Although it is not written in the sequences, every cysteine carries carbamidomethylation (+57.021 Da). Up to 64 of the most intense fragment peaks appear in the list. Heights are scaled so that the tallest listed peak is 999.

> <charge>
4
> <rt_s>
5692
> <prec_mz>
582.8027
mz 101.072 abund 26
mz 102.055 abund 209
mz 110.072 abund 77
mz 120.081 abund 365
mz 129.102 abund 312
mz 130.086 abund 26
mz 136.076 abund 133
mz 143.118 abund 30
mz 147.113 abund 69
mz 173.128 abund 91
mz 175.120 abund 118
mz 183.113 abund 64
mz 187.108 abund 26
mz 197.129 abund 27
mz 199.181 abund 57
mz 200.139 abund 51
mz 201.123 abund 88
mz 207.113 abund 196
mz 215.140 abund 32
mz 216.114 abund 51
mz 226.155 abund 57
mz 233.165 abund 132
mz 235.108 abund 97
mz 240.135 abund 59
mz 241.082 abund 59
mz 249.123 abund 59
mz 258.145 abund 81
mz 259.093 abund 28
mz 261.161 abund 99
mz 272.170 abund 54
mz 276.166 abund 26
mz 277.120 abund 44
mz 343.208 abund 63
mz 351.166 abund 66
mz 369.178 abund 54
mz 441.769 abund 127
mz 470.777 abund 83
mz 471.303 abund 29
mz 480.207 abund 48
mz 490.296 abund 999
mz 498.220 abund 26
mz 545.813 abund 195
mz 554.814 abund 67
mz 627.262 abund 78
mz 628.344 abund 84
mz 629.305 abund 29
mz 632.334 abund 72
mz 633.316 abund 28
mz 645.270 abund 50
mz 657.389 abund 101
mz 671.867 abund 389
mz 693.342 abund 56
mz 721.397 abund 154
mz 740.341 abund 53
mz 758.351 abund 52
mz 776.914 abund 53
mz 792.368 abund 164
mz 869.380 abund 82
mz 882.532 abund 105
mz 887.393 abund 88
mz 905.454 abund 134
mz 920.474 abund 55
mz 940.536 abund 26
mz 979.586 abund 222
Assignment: EKEEELEVSFEPPKWKAPR, 99%
Explained intensity: 69%
Backbone bonds with an ion: 14 of 18
Neutral mass: 2327.182 Da
Order taken from the database: E1-K2, P13-K14
What each peak is:
| m/z | ion |
|---|---|
| 175.12 | y1 |
| 272.17 | y2 |
| 343.21 | y3 |
| 471.30 | y4 |
| 657.39 | y5 |
| 882.53 | y7 |
| 441.77 | y7++ |
| 979.59 | y8 |
| 490.30 | y8++ |
| 554.81 | y9++ |
| 628.34 | y10++ |
| 671.87 | y11++ |
| 721.40 | y12++ |
| 258.15 | b2 |
| 645.27 | b5 |
| 758.35 | b6 |
| 887.39 | b7 |
| 545.81 | y9-H2O++ |
| 776.91 | y13-H2O++ |
| 240.14 | b2-H2O |
| 369.18 | b3-H2O |
| 498.22 | b4-H2O |
| 627.26 | b5-H2O |
| 740.34 | b6-H2O |
| 869.38 | b7-H2O |
| 102.06 | a1 |
| 187.11 | internal-VS |
| 200.14 | internal-KA |
| 207.11 | internal-SF-CO |
| 226.16 | internal-PK |
| 235.11 | internal-SF |
| 241.08 | internal-EE-H2O |
| 249.12 | internal-FE-CO |
| 259.09 | internal-EE |
| 277.12 | internal-FE |
| 120.08 | immonium F |

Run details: Organism(s): Homo sapiens. The proteins underwent trypsin digestion. Fragmentation mode: HCD.